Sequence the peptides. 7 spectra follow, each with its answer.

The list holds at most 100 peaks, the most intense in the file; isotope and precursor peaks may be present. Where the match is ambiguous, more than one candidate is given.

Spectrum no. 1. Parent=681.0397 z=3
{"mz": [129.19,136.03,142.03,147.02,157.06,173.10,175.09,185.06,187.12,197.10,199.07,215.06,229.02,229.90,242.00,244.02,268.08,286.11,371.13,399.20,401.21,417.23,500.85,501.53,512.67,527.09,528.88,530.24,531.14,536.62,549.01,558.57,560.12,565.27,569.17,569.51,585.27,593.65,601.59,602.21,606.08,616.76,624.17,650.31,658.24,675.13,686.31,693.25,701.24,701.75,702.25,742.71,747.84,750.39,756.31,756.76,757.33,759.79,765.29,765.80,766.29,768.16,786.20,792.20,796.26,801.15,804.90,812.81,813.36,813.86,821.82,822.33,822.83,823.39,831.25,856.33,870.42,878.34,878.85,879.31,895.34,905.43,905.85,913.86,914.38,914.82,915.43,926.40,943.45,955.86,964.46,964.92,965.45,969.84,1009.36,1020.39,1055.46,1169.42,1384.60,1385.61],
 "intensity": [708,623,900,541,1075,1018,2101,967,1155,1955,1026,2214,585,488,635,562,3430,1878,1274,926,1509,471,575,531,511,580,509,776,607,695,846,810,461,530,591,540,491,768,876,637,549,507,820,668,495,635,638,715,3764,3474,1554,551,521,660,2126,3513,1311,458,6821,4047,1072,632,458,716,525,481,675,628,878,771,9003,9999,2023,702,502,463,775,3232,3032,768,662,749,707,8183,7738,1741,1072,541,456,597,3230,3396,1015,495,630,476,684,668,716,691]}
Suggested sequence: ITAILQSQNEQEREILR
ID confidence: secure, 99%
Modifications: none
Precursor neutral mass: 2040.097 Da
Stretches of unproven order: S7-E10, Q11-E12
Matched peaks: y(1)-H2O+ = 157.06; y(1)+ = 175.09; a(2)+ = 187.12; b(2)-H2O+ = 197.10; b(2)+ = 215.06; b(3)-H2O+ = 268.08; b(3)+ = 286.11; a(4)+ = 371.13; b(4)+ = 399.20; y(3)+ = 401.21; y(4)+ = 530.24; y(5)+ = 686.31; y(11)++ = 701.24; b(13)++ = 756.76; y(12)++ = 765.29; y(13)-NH3++ or y(13)-H2O++ = 813.36; y(13)++ = 822.33; y(14)++ = 878.34; y(15)++ = 913.86; y(7)+ = 943.45; y(16)++ = 964.92

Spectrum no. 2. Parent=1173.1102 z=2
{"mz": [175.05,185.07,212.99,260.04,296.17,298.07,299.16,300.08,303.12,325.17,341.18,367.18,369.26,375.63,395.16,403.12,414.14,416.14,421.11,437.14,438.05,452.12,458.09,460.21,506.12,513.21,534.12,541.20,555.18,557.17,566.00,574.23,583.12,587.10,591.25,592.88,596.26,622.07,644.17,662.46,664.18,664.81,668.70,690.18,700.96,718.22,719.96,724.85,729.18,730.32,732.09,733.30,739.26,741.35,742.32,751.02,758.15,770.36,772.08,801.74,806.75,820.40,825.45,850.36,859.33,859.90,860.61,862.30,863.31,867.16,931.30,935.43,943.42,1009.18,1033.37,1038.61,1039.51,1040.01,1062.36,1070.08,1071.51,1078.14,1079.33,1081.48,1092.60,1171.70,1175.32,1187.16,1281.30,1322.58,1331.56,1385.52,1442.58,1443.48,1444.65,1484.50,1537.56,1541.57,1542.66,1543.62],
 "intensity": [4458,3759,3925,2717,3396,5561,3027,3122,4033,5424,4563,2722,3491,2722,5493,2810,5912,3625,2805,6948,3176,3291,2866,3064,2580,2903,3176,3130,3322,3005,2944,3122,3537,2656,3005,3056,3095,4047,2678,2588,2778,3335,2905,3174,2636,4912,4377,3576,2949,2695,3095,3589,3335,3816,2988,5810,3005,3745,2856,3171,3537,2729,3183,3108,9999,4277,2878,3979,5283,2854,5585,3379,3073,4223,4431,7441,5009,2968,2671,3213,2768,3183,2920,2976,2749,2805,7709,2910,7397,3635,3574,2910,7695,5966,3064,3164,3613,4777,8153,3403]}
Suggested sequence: IAIALPGVITDGGWNQSGYEGVK
ID confidence: probable, 90%
Modifications: none
Precursor neutral mass: 2344.206 Da
Stretches of unproven order: I1-A2, L5-Q16, S17-E20, G21-K23
Matched peaks: b(2)+ = 185.07; b(3)+ = 298.07; y(3)+ = 303.12; b(4)+ = 369.26; y(7)+ = 739.26; a(9)+ = 820.40; y(21)++ = 1081.48

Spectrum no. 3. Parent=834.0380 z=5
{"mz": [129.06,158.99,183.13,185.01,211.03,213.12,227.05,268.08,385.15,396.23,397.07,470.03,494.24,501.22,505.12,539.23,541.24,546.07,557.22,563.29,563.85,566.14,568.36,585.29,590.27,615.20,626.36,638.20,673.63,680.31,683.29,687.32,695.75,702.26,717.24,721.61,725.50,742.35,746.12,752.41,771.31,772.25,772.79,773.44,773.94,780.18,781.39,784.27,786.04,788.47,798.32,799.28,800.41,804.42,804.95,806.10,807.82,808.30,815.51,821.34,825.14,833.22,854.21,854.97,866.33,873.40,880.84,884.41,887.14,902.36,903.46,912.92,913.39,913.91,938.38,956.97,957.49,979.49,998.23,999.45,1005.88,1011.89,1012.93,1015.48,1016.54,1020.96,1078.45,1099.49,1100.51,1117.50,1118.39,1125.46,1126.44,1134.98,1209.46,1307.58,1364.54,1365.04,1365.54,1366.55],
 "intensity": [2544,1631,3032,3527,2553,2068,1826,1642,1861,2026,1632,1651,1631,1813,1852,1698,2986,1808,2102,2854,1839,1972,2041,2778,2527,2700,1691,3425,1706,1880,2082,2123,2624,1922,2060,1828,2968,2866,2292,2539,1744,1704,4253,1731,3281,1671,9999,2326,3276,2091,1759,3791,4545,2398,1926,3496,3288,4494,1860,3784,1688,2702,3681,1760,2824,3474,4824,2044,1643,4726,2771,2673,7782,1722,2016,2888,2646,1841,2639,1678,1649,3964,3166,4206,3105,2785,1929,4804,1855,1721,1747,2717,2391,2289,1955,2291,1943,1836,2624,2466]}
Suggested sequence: FKELSSPLLPLGGVDSEENIESPIHLHQGEIGQNGGIVR
ID confidence: probable, 90%
Modifications: none
Precursor neutral mass: 4165.154 Da
Stretches of unproven order: F1-L8, P10-V14, N19-I20, E21-S22, P23-I24, H25-Q28, G29-E30, G32-Q33, G35-R39
Matched peaks: y(5)+ = 501.22; y(6)+ = 615.20; b(7)-H2O+ = 771.31; y(8)+ = 800.41; y(15)++ = 807.82; b(16)++ = 821.34; b(8)-H2O+ = 884.41; b(8)+ = 902.36; b(8)+ M+1 = 903.46; y(17)++ = 912.92; y(9)+ = 913.39; b(9)+ = 1015.48; b(9)+ M+1 = 1016.54; y(19)++ = 1020.96; y(11)+ = 1099.49; y(11)+ M+1 = 1100.51; y(21)++ = 1134.98; y(24)++ = 1307.58; y(25)++ = 1365.04

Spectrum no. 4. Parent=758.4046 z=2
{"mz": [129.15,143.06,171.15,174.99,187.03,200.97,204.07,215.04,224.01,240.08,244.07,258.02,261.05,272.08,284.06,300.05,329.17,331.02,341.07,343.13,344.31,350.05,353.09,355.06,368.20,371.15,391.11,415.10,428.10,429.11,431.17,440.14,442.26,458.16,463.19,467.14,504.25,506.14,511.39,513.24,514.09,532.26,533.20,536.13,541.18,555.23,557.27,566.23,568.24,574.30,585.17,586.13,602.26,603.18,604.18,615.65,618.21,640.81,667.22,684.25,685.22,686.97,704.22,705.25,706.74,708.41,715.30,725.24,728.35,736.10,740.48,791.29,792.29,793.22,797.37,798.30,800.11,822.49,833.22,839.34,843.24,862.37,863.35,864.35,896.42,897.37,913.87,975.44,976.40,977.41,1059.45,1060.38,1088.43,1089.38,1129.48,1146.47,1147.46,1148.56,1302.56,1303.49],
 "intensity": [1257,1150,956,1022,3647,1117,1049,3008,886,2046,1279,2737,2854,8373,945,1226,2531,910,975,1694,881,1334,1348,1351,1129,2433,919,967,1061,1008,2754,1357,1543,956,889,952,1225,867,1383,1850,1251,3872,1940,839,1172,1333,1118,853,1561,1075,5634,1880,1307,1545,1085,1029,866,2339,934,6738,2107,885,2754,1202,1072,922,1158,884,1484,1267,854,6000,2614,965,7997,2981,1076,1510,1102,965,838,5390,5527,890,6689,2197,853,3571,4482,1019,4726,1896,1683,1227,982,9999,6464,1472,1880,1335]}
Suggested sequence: VAEQLLASGDTGLGGK
ID confidence: secure, 99%
Modifications: none
Precursor neutral mass: 1514.795 Da
Stretches of unproven order: V1-A2, G9-D10, G12-L13, G15-K16
Matched peaks: a(2)+ = 143.06; b(2)+ = 171.15; y(2)-NH3+ = 187.03; y(2)+ = 204.07; y(3)-NH3+ = 244.07; y(3)+ = 261.05; a(3)+ = 272.08; b(3)+ = 300.05; b(4)+ = 428.10; y(5)+ = 431.17; a(5)+ = 513.24; y(6)+ = 532.26; b(5)+ = 541.18; y(8)+ = 704.22; y(8)+ M+1 = 705.25; b(7)+ = 725.24; y(9)+ = 791.29; y(9)+ M+1 = 792.29; y(10)+ = 862.37; y(11)+ = 975.44; y(12)+ = 1088.43; y(12)+ M+1 = 1089.38

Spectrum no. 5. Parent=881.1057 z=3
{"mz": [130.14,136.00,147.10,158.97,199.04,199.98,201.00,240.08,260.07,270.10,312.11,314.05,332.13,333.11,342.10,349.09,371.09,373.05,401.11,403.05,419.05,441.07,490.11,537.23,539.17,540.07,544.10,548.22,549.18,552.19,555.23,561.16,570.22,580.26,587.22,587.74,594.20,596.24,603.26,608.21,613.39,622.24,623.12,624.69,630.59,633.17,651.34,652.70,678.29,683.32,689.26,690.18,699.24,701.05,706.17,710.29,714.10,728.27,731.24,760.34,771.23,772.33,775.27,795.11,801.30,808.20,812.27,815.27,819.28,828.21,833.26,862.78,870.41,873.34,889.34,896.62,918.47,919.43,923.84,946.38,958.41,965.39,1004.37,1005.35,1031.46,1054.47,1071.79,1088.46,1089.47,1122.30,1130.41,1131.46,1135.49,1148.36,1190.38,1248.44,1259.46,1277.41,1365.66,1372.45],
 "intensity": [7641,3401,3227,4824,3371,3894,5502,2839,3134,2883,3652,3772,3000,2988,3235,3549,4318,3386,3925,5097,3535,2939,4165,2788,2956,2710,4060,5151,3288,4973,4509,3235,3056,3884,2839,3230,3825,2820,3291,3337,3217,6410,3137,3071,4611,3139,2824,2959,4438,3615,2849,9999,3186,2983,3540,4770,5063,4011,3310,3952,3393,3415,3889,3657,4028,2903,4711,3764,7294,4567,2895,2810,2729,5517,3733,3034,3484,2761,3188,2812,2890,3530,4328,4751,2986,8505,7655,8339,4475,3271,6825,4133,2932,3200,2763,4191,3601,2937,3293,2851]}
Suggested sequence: DLQQHPNNGWSLYGLVESLSAQGK
ID confidence: secure, 99%
Modifications: none
Precursor neutral mass: 2640.295 Da
Stretches of unproven order: D1-H5, P6-N7, N8-G9, L12-Y13, Q22-G23
Matched peaks: immonium Y = 136.00; y(1)+ = 147.10; immonium W = 158.97; a(2)+ = 201.00; y(3)-H2O+ = 314.05; y(3)+ = 332.13; y(4)+ = 403.05; y(5)+ = 490.11; b(10)++ = 596.24; y(6)+ = 603.26; b(5)+ = 622.24; b(5)+ M+1 = 623.12; y(7)+ = 690.18; y(8)+ = 819.28; b(7)+ = 833.26; b(15)++ = 862.78; y(9)+ = 918.47; b(9)+ = 1004.37; y(10)+ = 1031.46; y(11)+ = 1088.46; y(11)+ M+1 = 1089.47; b(10)+ = 1190.38; b(23)++ = 1248.44; b(11)+ = 1277.41; b(12)-H2O+ = 1372.45

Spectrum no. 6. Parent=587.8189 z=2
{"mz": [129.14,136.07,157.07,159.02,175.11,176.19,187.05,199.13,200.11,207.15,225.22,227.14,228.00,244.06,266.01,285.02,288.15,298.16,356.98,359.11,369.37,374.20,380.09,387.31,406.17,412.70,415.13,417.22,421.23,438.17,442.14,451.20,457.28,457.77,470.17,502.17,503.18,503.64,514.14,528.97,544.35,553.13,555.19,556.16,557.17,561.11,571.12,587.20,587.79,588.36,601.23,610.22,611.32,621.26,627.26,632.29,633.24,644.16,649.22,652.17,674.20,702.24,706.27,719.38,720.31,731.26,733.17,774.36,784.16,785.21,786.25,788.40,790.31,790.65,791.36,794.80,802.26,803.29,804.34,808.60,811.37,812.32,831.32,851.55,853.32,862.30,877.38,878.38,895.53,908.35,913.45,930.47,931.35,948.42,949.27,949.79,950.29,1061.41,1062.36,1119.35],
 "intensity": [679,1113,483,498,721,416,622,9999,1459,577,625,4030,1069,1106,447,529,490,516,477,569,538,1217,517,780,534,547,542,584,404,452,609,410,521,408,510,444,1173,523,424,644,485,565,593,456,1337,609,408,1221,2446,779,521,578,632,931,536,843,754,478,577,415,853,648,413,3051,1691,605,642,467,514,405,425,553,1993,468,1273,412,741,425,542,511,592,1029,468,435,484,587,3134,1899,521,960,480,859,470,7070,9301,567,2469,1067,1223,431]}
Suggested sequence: LLASASEENLK
ID confidence: secure, 99%
Modifications: none
Precursor neutral mass: 1173.623 Da
Stretches of unproven order: N9-K11
Matched peaks: a(2)+ = 199.13; b(2)+ = 227.14; b(3)+ = 298.16; y(3)+ = 374.20; b(5)-H2O+ = 438.17; y(4)+ = 503.18; y(5)+ = 632.29; y(6)+ = 719.38; y(6)+ M+1 = 720.31; y(7)+ = 790.31; y(8)+ = 877.38; y(8)+ M+1 = 878.38; y(9)-H2O+ = 930.47; y(9)+ = 948.42; y(10)+ = 1061.41

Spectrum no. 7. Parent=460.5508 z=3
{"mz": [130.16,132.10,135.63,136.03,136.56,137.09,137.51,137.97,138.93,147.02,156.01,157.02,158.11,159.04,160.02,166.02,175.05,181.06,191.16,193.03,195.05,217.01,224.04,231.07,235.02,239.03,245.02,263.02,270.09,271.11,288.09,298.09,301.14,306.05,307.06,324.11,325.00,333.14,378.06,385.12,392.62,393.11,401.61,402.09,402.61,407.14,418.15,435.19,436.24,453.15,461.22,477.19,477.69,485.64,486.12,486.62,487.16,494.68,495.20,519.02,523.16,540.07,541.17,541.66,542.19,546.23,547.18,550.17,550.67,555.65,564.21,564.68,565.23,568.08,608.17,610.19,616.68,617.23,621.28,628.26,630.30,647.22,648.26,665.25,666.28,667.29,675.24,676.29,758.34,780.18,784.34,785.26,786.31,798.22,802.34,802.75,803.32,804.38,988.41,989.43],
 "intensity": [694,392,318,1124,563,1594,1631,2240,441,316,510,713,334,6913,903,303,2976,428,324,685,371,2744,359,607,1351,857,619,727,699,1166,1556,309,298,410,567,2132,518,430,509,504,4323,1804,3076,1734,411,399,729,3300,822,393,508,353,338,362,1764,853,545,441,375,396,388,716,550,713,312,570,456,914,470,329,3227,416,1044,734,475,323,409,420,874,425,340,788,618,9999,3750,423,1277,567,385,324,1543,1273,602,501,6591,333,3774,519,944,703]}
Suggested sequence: FDEWHTEFLR
ID confidence: secure, 99%
Modifications: none
Precursor neutral mass: 1378.631 Da
Stretches of unproven order: none
Matched peaks: y(1)-H2O+ = 157.02; immonium W = 159.04; y(1)+ = 175.05; a(2)+ = 235.02; b(2)-H2O+ = 245.02; b(2)+ = 263.02; y(2)-H2O+ = 270.09; y(2)-NH3+ = 271.11; y(2)+ = 288.09; y(5)-H2O++ or y(7)-H2O+++ = 324.11; y(5)++ = 333.14; y(6)-H2O++ = 392.62; y(6)++ = 401.61; y(3)-NH3+ = 418.15; y(3)+ = 435.19; y(3)+ M+1 = 436.24; y(7)++ = 494.68; y(4)-H2O+ = 546.23; a(4)+ or y(8)-H2O++ = 550.17; y(4)+ = 564.21; y(9)++ = 616.68; y(5)+ = 665.25; y(5)+ M+1 = 666.28; y(6)-H2O+ = 784.34; y(6)+ = 802.34; y(7)+ = 988.41; y(7)+ M+1 = 989.43

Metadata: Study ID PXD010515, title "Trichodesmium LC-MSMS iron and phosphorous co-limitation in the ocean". Material from Trichodesmium erythraeum IMS101 was analysed. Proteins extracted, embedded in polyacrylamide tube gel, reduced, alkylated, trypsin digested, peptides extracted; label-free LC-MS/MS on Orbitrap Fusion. The sample: strain: IMS101. The peptides result from digestion with trypsin. Instrument used: Orbitrap Fusion. Fragment tolerance: 0.5 m/z.